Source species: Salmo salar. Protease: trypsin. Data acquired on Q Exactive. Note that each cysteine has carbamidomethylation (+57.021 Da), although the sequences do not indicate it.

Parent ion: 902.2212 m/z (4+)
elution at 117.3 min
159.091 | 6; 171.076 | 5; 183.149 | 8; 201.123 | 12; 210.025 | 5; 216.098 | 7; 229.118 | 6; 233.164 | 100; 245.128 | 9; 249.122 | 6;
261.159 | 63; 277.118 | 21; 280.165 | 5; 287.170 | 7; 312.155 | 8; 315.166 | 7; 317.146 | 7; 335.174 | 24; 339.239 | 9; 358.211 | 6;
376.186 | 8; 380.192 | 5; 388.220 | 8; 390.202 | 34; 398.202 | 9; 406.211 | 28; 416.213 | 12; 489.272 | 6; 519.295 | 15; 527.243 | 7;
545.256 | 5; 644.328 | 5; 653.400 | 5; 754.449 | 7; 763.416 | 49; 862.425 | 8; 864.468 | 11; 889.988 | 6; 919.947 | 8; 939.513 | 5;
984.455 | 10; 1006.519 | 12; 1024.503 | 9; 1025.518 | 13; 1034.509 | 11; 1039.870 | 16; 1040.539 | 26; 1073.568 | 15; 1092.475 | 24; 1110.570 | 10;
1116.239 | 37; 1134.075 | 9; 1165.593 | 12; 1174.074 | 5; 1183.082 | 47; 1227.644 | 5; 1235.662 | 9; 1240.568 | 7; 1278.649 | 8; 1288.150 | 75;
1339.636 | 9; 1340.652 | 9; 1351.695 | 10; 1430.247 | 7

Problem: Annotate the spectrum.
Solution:
335.17: y3
406.21: y4
519.30: y5
763.42: y7
864.47: y8
1024.50: y9
1240.57: y11
1339.64: y12
862.43: y15^2
919.95: y16^2
984.46: y17^2
1351.70: y24^2
1039.87: y29^3
261.16: b2
390.20: b3
489.27: b4
1174.07: y21-NH3^2
1278.65: y23-H2O^2
233.16: a2
201.12: int VT
216.10: int SAG
229.12: int EV
245.13: int PF
249.12: int FE-CO
277.12: int FE
315.17: int SAGV
317.15: int TSAG
339.24: int KPI
358.21: int PFL
376.19: int FEV

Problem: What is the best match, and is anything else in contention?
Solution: LFEVTSAGVKPIPSLVEDRIDVSECTPFLAGMK
Match probability: 0.99

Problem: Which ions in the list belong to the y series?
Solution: y3, y4, y5, y7, y8, y9, y11, y12, y15, y16, y17, y24 and y29.

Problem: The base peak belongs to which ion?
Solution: mz=233.164; ion=a2; description=the first 2 residues (LF), charge 1+, minus CO

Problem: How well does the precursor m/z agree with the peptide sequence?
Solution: The calculated m/z is 902.2203, so the error is +1.0 ppm.

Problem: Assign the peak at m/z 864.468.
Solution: The signal at m/z 864.468 is annotated y8: the last 8 residues (TPFLAGMK), charge 1+.